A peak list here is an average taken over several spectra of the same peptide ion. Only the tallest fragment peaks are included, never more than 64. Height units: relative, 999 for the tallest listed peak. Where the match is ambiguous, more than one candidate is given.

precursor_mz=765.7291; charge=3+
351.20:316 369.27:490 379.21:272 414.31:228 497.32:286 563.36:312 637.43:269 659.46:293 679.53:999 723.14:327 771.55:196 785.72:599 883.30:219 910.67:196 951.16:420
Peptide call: GTTHVFASSDRPTVIYSSNKK
Est. probability: 60%
Lower-ranked matches: n/a
Fragment matches: {"563.36": "y_5+", "785.72": "b_15++", "910.67": "b_17++", "379.21": "b_4-H2O+", "679.53": "b_13++ or y_18+++"}

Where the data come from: The sample was sourced from Zea mays. Fragmentation was carried out by HCD. Fragment m/z values are accurate only to about 0.5.